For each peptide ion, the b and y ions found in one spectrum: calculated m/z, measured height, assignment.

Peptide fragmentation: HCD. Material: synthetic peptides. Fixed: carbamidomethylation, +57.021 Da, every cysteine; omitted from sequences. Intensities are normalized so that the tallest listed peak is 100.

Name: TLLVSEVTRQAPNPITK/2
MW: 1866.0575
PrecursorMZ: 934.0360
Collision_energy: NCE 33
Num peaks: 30
147.113 18 y(1)+
215.139 100 b(2)+
248.160 78 y(2)+
328.223 85 b(3)+
427.292 6 b(4)+
458.297 65 y(4)+
514.324 3 b(5)+
564.325 21 b(10)++
572.340 4 y(5)+
599.843 5 b(11)++
643.366 4 b(6)+
669.393 43 y(6)+
705.391 5 b(13)++
720.894 15 y(13)++
740.430 6 y(7)+
753.917 5 b(14)++
770.428 16 y(14)++
826.970 20 y(15)++
843.482 4 b(8)+
999.583 18 b(9)+
1024.590 11 y(9)+
1125.637 17 y(10)+
1127.642 18 b(10)+
1198.679 79 b(11)+
1224.706 14 y(11)+
1353.749 12 y(12)+
1409.775 74 b(13)+
1440.781 32 y(13)+
1539.849 17 y(14)+
1619.911 12 b(15)+

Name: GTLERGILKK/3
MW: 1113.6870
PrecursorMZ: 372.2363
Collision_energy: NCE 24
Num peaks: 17
147.113 5 y(1)+
159.076 9 b(2)+
194.650 1 y(3)++
251.192 1 y(4)++
275.208 1 y(2)+
279.156 1 b(5)++
357.753 3 y(6)++
364.208 1 b(7)++
388.292 3 y(3)+
422.274 27 y(7)++
478.816 100 y(8)++
484.798 2 b(9)++
529.340 2 y(9)++
558.397 1 y(5)+
614.326 1 b(6)+
727.410 1 b(7)+
840.494 1 b(8)+

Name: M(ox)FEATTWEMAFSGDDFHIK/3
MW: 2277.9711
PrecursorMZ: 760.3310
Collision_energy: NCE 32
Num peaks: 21
147.113 21 y(1)+
260.197 19 y(2)+
295.111 27 b(2)+
397.256 23 y(3)+
424.154 20 b(3)+
459.719 4 y(8)++
495.191 7 b(4)+
533.254 7 y(9)++
544.324 21 y(4)+
596.238 7 b(5)+
659.351 18 y(5)+
697.286 13 b(6)+
774.378 14 y(6)+
831.400 68 y(7)+
883.365 17 b(7)+
918.432 100 y(8)+
1012.408 28 b(8)+
1065.500 93 y(9)+
1136.537 58 y(10)+
1267.578 17 y(11)+
1396.620 11 y(12)+

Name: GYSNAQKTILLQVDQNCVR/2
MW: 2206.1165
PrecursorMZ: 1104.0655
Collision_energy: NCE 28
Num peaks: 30
175.119 18 y(1)+
274.187 4 y(2)+
434.218 10 y(3)+
493.204 19 b(5)+
548.261 12 y(4)+
621.263 26 b(6)+
676.320 78 y(5)+
749.358 19 b(7)+
791.346 45 y(6)+
793.938 11 y(13)++
850.405 38 b(8)+
857.967 17 y(14)++
890.415 45 y(7)+
893.486 18 y(15)++
950.507 14 y(16)++
963.489 51 b(9)+
994.023 33 y(17)++
1018.473 91 y(8)+
1075.555 5 y(18)++
1076.573 44 b(10)+
1131.557 79 y(9)+
1189.658 38 b(11)+
1244.642 100 y(10)+
1317.716 17 b(12)+
1357.726 40 y(11)+
1416.785 14 b(13)+
1458.773 74 y(12)+
1531.812 24 b(14)+
1586.868 23 y(13)+
1714.927 4 y(14)+

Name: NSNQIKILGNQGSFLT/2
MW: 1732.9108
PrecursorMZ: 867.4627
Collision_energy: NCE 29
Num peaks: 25
120.066 8 y(1)+
202.082 33 b(2)+
233.150 27 y(2)+
316.125 23 b(3)+
444.184 99 b(4)+
557.268 91 b(5)+
605.831 37 b(11)++
634.341 44 b(12)++
652.330 11 y(6)+
677.857 35 b(13)++
685.363 22 b(6)+
751.392 15 b(14)++
798.447 93 b(7)+
807.934 13 b(15)++
823.394 14 y(8)+
911.531 100 b(8)+
936.479 9 y(9)+
968.552 19 b(9)+
1049.563 9 y(10)+
1082.595 27 b(10)+
1177.658 27 y(11)+
1210.654 22 b(11)+
1267.675 11 b(12)+
1290.742 12 y(12)+
1354.707 20 b(13)+

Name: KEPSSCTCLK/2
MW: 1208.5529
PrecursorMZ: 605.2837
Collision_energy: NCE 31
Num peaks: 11
147.113 14 y(1)+
258.145 11 b(2)+
420.228 3 y(3)+
476.715 35 y(8)++
521.275 3 y(4)+
681.306 3 y(5)+
768.338 9 y(6)+
855.370 13 y(7)+
952.423 100 y(8)+
1063.455 9 b(9)+
1081.465 13 y(9)+

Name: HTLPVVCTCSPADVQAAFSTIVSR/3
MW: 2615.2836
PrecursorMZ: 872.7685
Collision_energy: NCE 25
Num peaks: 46
175.119 12 y(1)+
239.114 16 b(2)+
262.151 27 y(2)+
324.197 3 b(6)++
352.198 22 b(3)+
361.219 27 y(3)+
404.213 5 b(7)++
454.737 4 b(8)++
474.303 15 y(4)+
540.296 8 y(10)++
548.319 36 b(5)+
575.351 22 y(5)+
578.268 4 b(10)++
589.830 3 y(11)++
626.794 2 b(11)++
647.388 56 b(6)+
662.383 57 y(6)+
719.826 29 b(13)++
731.388 35 y(14)++
769.361 28 b(14)++
774.904 12 y(15)++
807.418 24 b(7)+
809.452 85 y(7)+
833.390 20 b(15)++
854.920 3 y(16)++
868.908 62 b(16)++
880.489 100 y(8)+
904.427 21 b(17)++
905.444 13 y(17)++
908.466 12 b(8)+
951.526 82 y(9)+
977.961 8 b(18)++
985.459 3 y(18)++
1021.477 3 b(19)++
1068.496 18 b(9)+
1079.584 68 y(10)+
1128.543 11 b(21)++
1155.529 50 b(10)+
1178.653 12 y(11)+
1293.680 10 y(12)+
1323.618 9 b(12)+
1364.717 3 y(13)+
1438.645 15 b(13)+
1461.770 18 y(14)+
1537.714 11 b(14)+
1548.802 6 y(15)+

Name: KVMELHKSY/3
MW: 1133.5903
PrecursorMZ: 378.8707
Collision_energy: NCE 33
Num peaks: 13
182.081 100 y(1)+
244.631 21 b(4)++
267.637 41 y(4)++
269.113 27 y(2)+
397.208 94 y(3)+
454.221 41 y(7)++
488.254 28 b(4)+
503.755 15 y(8)++
534.267 100 y(4)+
647.351 32 y(5)+
738.397 29 b(6)+
776.394 46 y(6)+
907.434 34 y(7)+

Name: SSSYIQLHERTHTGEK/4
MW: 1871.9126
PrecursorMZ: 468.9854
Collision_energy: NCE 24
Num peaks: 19
147.113 5 y(1)+
175.071 19 b(2)+
403.211 1 y(10)+++
414.720 1 y(7)++
434.225 1 y(4)+
445.897 1 y(11)+++
479.241 3 y(8)++
483.592 20 y(12)+++
537.946 28 y(13)+++
547.771 7 y(9)++
566.957 100 y(14)+++
571.283 2 y(5)+
595.967 22 y(15)+++
601.302 5 b(10)++
604.313 10 y(10)++
651.826 1 b(11)++
668.342 21 y(11)++
724.884 27 y(12)++
806.416 4 y(13)++

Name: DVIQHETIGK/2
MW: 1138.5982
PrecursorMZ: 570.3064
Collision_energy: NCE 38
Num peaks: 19
147.113 31 y(1)+
204.134 100 y(2)+
215.103 81 b(2)+
317.218 18 y(3)+
328.187 15 b(3)+
342.687 9 y(6)++
406.717 3 y(7)++
412.201 2 b(7)++
418.266 38 y(4)+
456.245 4 b(4)+
512.793 2 y(9)++
547.309 34 y(5)+
593.304 14 b(5)+
684.367 78 y(6)+
722.347 26 b(6)+
812.426 22 y(7)+
823.394 22 b(7)+
925.510 21 y(8)+
936.479 2 b(8)+

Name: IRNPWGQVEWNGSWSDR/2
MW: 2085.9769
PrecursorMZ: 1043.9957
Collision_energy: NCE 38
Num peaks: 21
175.119 100 y(1)+
270.192 27 b(2)+
290.146 5 y(2)+
377.178 8 y(3)+
384.235 31 b(3)+
563.257 9 y(4)+
667.367 8 b(5)+
707.311 17 y(6)+
724.389 10 b(6)+
821.354 13 y(7)+
852.448 15 b(7)+
951.516 5 b(8)+
987.454 3 y(16)++
1007.433 36 y(8)+
1080.558 32 b(9)+
1136.476 21 y(9)+
1235.544 14 y(10)+
1266.638 4 b(10)+
1380.681 5 b(11)+
1420.624 20 y(12)+
1703.756 7 y(14)+